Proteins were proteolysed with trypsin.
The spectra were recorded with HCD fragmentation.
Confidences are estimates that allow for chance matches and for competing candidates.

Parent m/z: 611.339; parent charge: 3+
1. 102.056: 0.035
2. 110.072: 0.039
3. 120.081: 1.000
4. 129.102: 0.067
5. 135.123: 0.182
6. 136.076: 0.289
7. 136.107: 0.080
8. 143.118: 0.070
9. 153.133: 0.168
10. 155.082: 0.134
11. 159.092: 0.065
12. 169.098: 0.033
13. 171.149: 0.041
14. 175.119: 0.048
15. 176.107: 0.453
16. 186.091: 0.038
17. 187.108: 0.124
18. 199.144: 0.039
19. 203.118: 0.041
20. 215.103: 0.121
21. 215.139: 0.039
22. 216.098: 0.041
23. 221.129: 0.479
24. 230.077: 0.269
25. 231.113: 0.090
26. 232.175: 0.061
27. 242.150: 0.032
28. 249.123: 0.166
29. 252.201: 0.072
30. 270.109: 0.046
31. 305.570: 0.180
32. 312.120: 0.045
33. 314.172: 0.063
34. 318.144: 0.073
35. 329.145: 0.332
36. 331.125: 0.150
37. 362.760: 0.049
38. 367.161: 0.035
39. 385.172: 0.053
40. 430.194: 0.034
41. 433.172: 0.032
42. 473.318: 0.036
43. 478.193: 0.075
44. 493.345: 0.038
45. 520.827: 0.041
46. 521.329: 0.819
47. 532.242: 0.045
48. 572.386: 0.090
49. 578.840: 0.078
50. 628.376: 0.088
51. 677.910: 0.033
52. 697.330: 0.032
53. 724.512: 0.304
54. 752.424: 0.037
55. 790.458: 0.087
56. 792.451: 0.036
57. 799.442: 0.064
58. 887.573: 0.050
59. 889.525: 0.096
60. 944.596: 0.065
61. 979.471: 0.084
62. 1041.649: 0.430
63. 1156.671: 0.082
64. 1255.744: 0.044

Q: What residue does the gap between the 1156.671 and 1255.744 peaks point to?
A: Peak-to-peak difference 99.073; matches valine (V), residue mass 99.068.

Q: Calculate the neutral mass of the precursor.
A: In daltons, 1830.995, from (m/z − 1.00728) × 3.

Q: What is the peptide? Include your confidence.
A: FTNDVVDPGYPK(+6)QIVK(+6) (confidence 99%)

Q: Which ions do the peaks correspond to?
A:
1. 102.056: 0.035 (none)
2. 110.072: 0.039 (none)
3. 120.081: 1.000 (F immonium)
4. 129.102: 0.067 (none)
5. 135.123: 0.182 (y1-H2O)
6. 136.076: 0.289 (Y immonium)
7. 136.107: 0.080 (y1-NH3)
8. 143.118: 0.070 (none)
9. 153.133: 0.168 (y1)
10. 155.082: 0.134 (int(PG))
11. 159.092: 0.065 (none)
12. 169.098: 0.033 (none)
13. 171.149: 0.041 (int(VV-CO))
14. 175.119: 0.048 (none)
15. 176.107: 0.453 (none)
16. 186.091: 0.038 (none)
17. 187.108: 0.124 (int(DV-CO))
18. 199.144: 0.039 (int(VV))
19. 203.118: 0.041 (none)
20. 215.103: 0.121 (int(DV))
21. 215.139: 0.039 (none)
22. 216.098: 0.041 (int(TN))
23. 221.129: 0.479 (a2)
24. 230.077: 0.269 (int(ND))
25. 231.113: 0.090 (b2-H2O)
26. 232.175: 0.061 (int(PK(+6)))
27. 242.150: 0.032 (int(QI))
28. 249.123: 0.166 (b2)
29. 252.201: 0.072 (y2)
30. 270.109: 0.046 (int(DPG))
31. 305.570: 0.180 (none)
32. 312.120: 0.045 (none)
33. 314.172: 0.063 (int(DVV))
34. 318.144: 0.073 (int(PGY))
35. 329.145: 0.332 (int(NDV))
36. 331.125: 0.150 (int(TND))
37. 362.760: 0.049 (y6 2+)
38. 367.161: 0.035 (none)
39. 385.172: 0.053 (none)
40. 430.194: 0.034 (int(TNDV))
41. 433.172: 0.032 (int(DPGY))
42. 473.318: 0.036 (int(PK(+6)QI))
43. 478.193: 0.075 (b4)
44. 493.345: 0.038 (y4)
45. 520.827: 0.041 (none)
46. 521.329: 0.819 (y9 2+)
47. 532.242: 0.045 (none)
48. 572.386: 0.090 (int(PK(+6)QIV))
49. 578.840: 0.078 (y10 2+)
50. 628.376: 0.088 (y11 2+)
51. 677.910: 0.033 (y12 2+)
52. 697.330: 0.032 (none)
53. 724.512: 0.304 (y6)
54. 752.424: 0.037 (none)
55. 790.458: 0.087 (none)
56. 792.451: 0.036 (y14 2+)
57. 799.442: 0.064 (none)
58. 887.573: 0.050 (y7)
59. 889.525: 0.096 (none)
60. 944.596: 0.065 (y8)
61. 979.471: 0.084 (none)
62. 1041.649: 0.430 (y9)
63. 1156.671: 0.082 (y10)
64. 1255.744: 0.044 (y11)